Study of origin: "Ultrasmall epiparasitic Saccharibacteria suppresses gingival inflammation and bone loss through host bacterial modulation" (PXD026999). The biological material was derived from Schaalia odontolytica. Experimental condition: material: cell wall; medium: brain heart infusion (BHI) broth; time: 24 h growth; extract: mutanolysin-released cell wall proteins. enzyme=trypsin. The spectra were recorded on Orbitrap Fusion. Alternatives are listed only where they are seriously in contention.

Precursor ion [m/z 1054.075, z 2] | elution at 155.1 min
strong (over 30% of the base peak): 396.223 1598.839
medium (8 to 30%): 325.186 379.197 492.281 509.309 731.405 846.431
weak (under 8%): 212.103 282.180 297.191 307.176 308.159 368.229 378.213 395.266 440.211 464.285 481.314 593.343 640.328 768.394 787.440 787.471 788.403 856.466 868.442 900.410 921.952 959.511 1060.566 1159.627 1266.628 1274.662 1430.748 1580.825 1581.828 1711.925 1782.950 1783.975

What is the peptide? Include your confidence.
{"NPIAIPAGVDVTIDGQNVSVK": "99%"}

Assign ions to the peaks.
212.103 b2 | 282.180 internal PIA | 297.191 a3 | 307.176 b3-H2O | 308.159 b3-NH3 | 325.186 b3 | 368.229 a4 | 378.213 b4-H2O | 379.197 b4-NH3 | 395.266 internal PIAI | 396.223 b4 | 440.211 internal PAGVD | 481.314 a5 | 492.281 b5-NH3 | 509.309 b5 | 731.405 y7 | 846.431 y8 | 856.466 y17 2+ | 959.511 y9 | 1060.566 y10 | 1159.627 y11 | 1274.662 y12 | 1430.748 y14 | 1580.825 y16-H2O | 1581.828 y16-H2O 13C | 1598.839 y16 | 1711.925 y17 | 1782.950 y18

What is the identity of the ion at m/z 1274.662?
m/z 1274.662 is due to y12, that is, the last 12 residues (DVTIDGQNVSVK), charge 1+.

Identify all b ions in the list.
b2, b3, b4 and b5.

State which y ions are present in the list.
y7, y8, y9, y10, y11, y12, y14, y16, y17 and y18.